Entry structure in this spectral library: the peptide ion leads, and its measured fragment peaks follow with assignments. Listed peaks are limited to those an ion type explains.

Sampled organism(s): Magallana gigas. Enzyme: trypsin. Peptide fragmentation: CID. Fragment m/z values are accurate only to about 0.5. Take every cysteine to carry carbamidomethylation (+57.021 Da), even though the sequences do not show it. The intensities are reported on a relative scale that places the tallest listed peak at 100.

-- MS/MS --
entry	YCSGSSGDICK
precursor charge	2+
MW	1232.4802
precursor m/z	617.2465
mz 296.22 intensity 3 <a2>
mz 307.21 intensity 12 <y2>
mz 324.19 intensity 25 <b2>
mz 411.23 intensity 5 <b3>
mz 420.33 intensity 5 <y3>
mz 446.88 intensity 28 <y9-H2O²⁺>
mz 535.80 intensity 15 <y10²⁺>
mz 592.33 intensity 8 <y5>
mz 608.41 intensity 44 <precursor-H2O²⁺>
mz 679.34 intensity 10 <y6>
mz 680.33 intensity 3 <y6+i>
mz 766.36 intensity 7 <y7>
mz 814.24 intensity 4 <b8>
mz 823.40 intensity 16 <y8>
mz 824.39 intensity 6 <y8+i>
mz 892.41 intensity 5 <y9-H2O>
mz 910.42 intensity 100 <y9>
mz 911.41 intensity 37 <y9+i>
mz 1070.43 intensity 3 <y10>
mz 1087.34 intensity 3 <b10>
Est. probability: 99%

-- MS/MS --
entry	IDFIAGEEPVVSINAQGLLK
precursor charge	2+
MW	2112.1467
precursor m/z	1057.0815
mz 560.37 intensity 4 <b5>
mz 743.50 intensity 19 <y7>
mz 744.50 intensity 6 <y7+i>
mz 746.43 intensity 13 <b7>
mz 747.40 intensity 6 <b7+i>
mz 812.94 intensity 6 <y16²⁺>
mz 847.49 intensity 6 <a8>
mz 856.54 intensity 11 <y8>
mz 869.67 intensity 4 <y17²⁺>
mz 875.46 intensity 31 <b8>
mz 876.44 intensity 14 <b8+i>
mz 926.61 intensity 4 <y9-NH3>
mz 943.56 intensity 62 <y9>
mz 944.57 intensity 17 <y9+i>
mz 1042.61 intensity 20 <y10>
mz 1043.69 intensity 6 <y10+i>
mz 1170.65 intensity 26 <b11>
mz 1171.64 intensity 9 <b11+i>
mz 1238.76 intensity 100 <y12>
mz 1239.79 intensity 43 <y12+i>
mz 1257.70 intensity 5 <b12>
mz 1349.72 intensity 6 <y13-H2O>
mz 1352.80 intensity 6 <b13-H2O>
mz 1367.81 intensity 28 <y13>
mz 1368.80 intensity 10 <y13+i>
mz 1497.01 intensity 7 <y14>
mz 1553.92 intensity 20 <y15>
mz 1554.90 intensity 14 <y15+i>
mz 1624.93 intensity 11 <y16>
mz 1626.04 intensity 5 <y16+i>
Est. probability: 99%

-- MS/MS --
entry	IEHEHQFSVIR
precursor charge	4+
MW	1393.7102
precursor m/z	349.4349
mz 175.17 intensity 5 <y1>
mz 288.30 intensity 74 <y2>
mz 336.86 intensity 57 <b8³⁺>
mz 387.41 intensity 31 <y3>
mz 388.40 intensity 8 <y3+i>
mz 428.06 intensity 9 <y10³⁺>
mz 461.42 intensity 24 <b7²⁺>
mz 474.33 intensity 7 <y4>
mz 495.95 intensity 40 <b8-H2O²⁺>
mz 504.89 intensity 100 <b8²⁺>
mz 545.45 intensity 10 <b9-H2O²⁺>
mz 554.42 intensity 12 <b9²⁺>
Est. probability: 99%